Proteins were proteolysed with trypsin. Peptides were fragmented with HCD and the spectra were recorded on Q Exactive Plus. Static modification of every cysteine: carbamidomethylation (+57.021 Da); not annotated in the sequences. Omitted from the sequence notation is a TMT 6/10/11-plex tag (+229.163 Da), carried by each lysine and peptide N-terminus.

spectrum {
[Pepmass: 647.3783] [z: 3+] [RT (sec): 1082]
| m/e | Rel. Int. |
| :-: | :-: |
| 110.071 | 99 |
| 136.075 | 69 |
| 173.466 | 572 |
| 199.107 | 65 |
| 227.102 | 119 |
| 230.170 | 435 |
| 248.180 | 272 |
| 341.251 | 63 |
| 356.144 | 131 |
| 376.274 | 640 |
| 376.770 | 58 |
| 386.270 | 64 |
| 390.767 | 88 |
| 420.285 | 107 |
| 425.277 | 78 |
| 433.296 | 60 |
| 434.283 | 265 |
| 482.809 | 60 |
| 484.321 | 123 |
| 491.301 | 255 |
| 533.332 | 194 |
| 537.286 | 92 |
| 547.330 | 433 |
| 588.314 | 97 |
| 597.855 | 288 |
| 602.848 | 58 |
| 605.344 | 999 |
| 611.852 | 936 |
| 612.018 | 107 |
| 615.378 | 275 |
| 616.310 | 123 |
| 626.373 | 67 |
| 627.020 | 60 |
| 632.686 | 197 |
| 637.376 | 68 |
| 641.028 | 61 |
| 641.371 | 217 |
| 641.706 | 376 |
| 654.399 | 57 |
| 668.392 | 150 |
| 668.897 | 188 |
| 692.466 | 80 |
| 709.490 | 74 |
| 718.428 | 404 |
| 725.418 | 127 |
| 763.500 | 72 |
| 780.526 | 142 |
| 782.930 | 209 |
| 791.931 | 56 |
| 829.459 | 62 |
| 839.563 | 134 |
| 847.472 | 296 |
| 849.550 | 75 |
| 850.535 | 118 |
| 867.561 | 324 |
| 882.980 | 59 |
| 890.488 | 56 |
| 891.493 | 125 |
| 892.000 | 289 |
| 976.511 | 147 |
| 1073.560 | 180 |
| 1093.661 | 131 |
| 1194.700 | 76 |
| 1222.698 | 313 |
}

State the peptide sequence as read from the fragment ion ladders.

A precursor at m/z 647.3783 with charge 3+ means a neutral mass of 1939.113 Da.

The y series goes from the C-terminus, and its starting value is water plus a proton (19.018):
y1 376.274: +357.256 = K(+229.16)
y2 491.301: +115.027 = D
y3 605.344: +114.043 = N
y4 718.428: +113.084 = L/I
y5 847.472: +129.044 = E
y6 976.511: +129.039 = E
y7 1073.560: +97.049 = P
Between the last y ion and the whole peptide (MH+): 866.56 = a gap, left open

Beginning at a proton (1.007), read the b ions from the N-terminus:
b1 386.270: +385.263 = R with the terminal +229.16
b ion 709.490: +323.220 = a gap, left open
b ion 780.526: +71.036 = A
b ion 867.561: +87.035 = S
b ion 1093.661: +226.100 = maybe E + P; order not shown
b ion 1222.698: +129.037 = E

Reading, N- to C-terminus: R[323.220 Da]ASPEELNDK (unresolved stretches are given as masses). Each L may be isoleucine.

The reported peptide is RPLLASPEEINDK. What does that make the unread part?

323.220 = PLL (calculated 323.221)
Total: 1939.114 Da calculated, 1939.113 Da from the precursor.

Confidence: near certain
Ion assignments: y1 = 376.274; y2 = 491.301; y3 = 605.344; y4 = 718.428; y5 = 847.472; y6 = 976.511; y7 = 1073.560; y7^2 = 537.286; b1 = 386.270; b4 = 709.490; b5 = 780.526; b5^2 = 390.767; b6 = 867.561; b6^2 = 434.283; b7^2 = 482.809; b8 = 1093.661; b8^2 = 547.330; b9 = 1222.698; b9^2 = 611.852; b10^2 = 668.392; b11^2 = 725.418; b12^2 = 782.930; y3-17 = 588.314; y5-18 = 829.459; b4-17 = 692.466; b5-17 = 763.500; b6-18 = 849.550; b6-17 = 850.535; b6-18^2 = 425.277; b9-18^2 = 602.848; a6 = 839.563; a9 = 1194.700; precursor-18^3 = 641.371; precursor-17^3 = 641.706; int PE-28 = 199.107; int PE = 227.102; int PEE = 356.144; intact tag = 230.170; b10^2 iso1 = 668.897